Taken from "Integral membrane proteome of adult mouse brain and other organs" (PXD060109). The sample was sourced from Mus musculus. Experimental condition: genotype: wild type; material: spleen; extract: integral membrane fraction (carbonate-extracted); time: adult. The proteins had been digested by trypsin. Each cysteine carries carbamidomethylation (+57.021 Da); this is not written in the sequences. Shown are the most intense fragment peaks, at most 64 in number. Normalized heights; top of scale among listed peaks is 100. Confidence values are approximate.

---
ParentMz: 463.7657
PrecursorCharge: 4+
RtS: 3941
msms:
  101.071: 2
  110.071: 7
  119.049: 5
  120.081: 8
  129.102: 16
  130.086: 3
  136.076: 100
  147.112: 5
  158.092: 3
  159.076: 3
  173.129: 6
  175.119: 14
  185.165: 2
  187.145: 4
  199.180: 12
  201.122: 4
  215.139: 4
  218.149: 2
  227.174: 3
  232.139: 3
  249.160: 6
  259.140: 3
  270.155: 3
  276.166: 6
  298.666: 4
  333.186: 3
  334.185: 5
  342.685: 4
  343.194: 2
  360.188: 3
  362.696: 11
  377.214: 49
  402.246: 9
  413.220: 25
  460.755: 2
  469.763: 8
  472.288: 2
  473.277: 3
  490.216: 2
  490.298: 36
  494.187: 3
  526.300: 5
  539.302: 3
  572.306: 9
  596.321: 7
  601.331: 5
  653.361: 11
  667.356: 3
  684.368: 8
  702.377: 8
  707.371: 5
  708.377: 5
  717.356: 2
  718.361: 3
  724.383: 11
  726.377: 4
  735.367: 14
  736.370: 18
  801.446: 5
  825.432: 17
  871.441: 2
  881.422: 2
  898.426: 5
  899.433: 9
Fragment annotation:
mz,ion
101.071,immonium Q
110.071,immonium H
158.092,y1-NH3
175.119,y1
232.139,y2
270.155,y5++
298.666,y6++
334.185,y7++
342.685,b7-H2O++
362.696,y8++
402.246,y4
413.220,y9++
460.755,y10-H2O++
469.763,y10++
473.277,b5
526.300,y11++
539.302,y5
596.321,y6
601.331,b6
667.356,y7
684.368,b7-H2O
702.377,b7
724.383,y8
801.446,b8
825.432,y9
Top candidate: KSVTGQTVLITGAGHGIGR
Posterior probability: 0.99
Could also be: none in contention
Modifications: none
Calculated mass: 1851.0326 Da
Share of listed intensity explained: 32%
Bond coverage: 13 of 18
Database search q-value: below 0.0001
Neutral mass: 1851.034 Da
Residues whose order the peaks leave open: K1-G5, G16-I17
Likely also present: KLDTGGYYITTR (3+, m/z 463.24): y2 276.166, y3 377.214, y4 490.298, b6 572.306, y5 653.361, b7 735.367, b8 898.426